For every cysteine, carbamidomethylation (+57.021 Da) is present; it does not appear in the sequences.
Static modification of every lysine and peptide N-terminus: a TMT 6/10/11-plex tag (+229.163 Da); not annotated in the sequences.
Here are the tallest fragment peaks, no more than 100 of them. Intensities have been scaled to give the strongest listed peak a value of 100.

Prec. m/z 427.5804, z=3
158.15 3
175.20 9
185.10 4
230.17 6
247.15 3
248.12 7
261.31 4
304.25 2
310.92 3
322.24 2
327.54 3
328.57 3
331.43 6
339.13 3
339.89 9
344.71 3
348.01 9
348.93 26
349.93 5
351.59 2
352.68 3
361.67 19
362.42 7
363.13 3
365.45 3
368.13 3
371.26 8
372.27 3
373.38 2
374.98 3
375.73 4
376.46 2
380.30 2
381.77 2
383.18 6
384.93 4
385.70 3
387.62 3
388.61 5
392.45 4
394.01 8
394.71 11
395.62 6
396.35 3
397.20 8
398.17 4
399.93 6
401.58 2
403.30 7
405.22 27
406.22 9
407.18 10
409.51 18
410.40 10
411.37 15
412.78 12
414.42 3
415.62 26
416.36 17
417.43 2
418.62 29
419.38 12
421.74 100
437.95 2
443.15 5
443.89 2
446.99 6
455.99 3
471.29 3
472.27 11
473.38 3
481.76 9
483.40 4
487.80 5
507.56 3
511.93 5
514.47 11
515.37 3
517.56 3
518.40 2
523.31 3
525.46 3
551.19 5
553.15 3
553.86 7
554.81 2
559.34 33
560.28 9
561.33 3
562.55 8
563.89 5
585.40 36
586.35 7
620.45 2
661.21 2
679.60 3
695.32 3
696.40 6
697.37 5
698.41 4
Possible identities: {"AAAAAHSTPVR": "99%"}
Modifications: only the fixed ones; Molecular formula: C52[13C]4H94N17[15N]O16; Error: -0.5 ppm; Explained intensity: 42%; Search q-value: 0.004; Protein: Band 4.1-like protein 3 (EPB41L3, Q9Y2J2); Observed mass: 1279.719 Da; Order taken from the database: A1-A4, P9-V10
Ion assignments: 175.20 y1, 339.89 y6-H2O++, 348.93 y6++, 361.67 b6++, 371.26 y3, 405.22 b7++, 421.74 precursor-H2O+++, 472.27 y4, 473.38 y4 isotope, 481.76 y10-H2O++, 514.47 b4, 515.37 b4 isotope, 559.34 y5, 560.28 y5 isotope, 585.40 b5, 586.35 b5 isotope, 696.40 y6

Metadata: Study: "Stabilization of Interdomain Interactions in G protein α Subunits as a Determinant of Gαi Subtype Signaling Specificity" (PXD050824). Origin (species): Homo sapiens. Protein digestion was performed with trypsin. Measured on Orbitrap Fusion (CID). The fragment scans are low resolution (about ±0.5 m/z).